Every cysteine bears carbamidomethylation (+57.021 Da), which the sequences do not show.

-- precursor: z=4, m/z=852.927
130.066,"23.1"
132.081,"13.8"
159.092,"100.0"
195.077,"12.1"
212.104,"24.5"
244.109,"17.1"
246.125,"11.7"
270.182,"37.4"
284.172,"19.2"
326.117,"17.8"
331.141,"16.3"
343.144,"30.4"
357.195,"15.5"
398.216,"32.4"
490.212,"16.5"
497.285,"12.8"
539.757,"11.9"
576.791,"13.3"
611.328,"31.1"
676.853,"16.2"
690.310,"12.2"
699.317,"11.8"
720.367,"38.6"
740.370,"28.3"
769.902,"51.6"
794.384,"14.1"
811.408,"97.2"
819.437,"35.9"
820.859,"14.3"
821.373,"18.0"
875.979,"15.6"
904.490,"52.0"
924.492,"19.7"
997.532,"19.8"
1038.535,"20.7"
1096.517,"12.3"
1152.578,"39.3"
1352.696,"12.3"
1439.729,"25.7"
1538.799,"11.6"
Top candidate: NPMFKFETTMTSWGLVVSSINNIAENVNHK (99%)
Modifications: none
Theoretical neutral mass: 3407.6642 Da
Cleavages seen: 20 of 29
Protein match: Cobalamin binding intrinsic factor (CBLIF, P27352)
Species: Homo sapiens
Observed mass: 3407.679 Da
Order not shown by the fragments: N1-P2, K5-T9, M10-S12, S19-I20, H29-K30
Assignments: imm(W) (159.092), b2-NH3 (195.077), b2 (212.104), WG internal (244.109), GLV internal (270.182), y2 (284.172), b3-NH3 (326.117), SWG internal (331.141), b3 (343.144), WGL internal (357.195), y3 (398.216), b4 (490.212), y4 (497.285), b9-H2O^2+ (539.757), y10^2+ (576.791), y5 (611.328), y12^2+ (676.853), b12-H2O^2+ (699.317), y13^2+ (720.367), y6 (740.370), y14^2+ (769.902), y7-NH3 (794.384), y7 (811.408), y15^2+ (819.437), y16^2+ (875.979), y17^2+ (904.490), y8 (924.492), y18^2+ (997.532), y9 (1038.535), b9 (1096.517), y10 (1152.578), y12 (1352.696), y13 (1439.729), y14 (1538.799)

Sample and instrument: Origin (species): Homo sapiens. Digestion: trypsin. The fragmentation method was HCD.